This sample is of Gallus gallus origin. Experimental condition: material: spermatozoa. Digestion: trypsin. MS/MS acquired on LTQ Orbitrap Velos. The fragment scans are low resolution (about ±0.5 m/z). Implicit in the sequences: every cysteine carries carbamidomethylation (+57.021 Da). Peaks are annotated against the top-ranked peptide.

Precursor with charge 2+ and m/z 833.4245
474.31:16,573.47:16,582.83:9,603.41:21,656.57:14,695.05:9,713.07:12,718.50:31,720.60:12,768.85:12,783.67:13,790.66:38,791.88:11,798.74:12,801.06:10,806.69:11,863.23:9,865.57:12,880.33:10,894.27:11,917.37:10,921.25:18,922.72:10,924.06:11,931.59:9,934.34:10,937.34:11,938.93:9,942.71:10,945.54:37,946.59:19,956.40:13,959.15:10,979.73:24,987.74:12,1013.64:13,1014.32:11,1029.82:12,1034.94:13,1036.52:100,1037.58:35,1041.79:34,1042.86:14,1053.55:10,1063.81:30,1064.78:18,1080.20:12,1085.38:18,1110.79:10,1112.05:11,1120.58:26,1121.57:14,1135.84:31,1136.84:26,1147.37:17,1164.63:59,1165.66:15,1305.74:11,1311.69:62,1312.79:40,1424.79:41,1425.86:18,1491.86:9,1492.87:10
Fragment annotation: y3 (474.31) | y4 (603.41) | y5 (718.50) | y6 (865.57) | y8 (1036.52) | y9 (1164.63) | y9^2 (582.83) | y10 (1311.69) | y10^2 (656.57) | y11 (1424.79) | y11^2 (713.07) | b11 (1305.74) | b12 (1491.86) | b8-17 (931.59) | y8+i (1037.58) | y9+i (1165.66) | y10+i (1312.79) | y11+i (1425.86) | b12+i (1492.87)
Putative peptide: LQIFQGNFDELWR - very strong
PTMs: none
Monoisotopic mass: 1664.8311 Da
Precursor error: +2.0 ppm
Intensity explained: 43%
Cleavages seen: 10 of 12
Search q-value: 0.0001
Observed mass: 1664.834 Da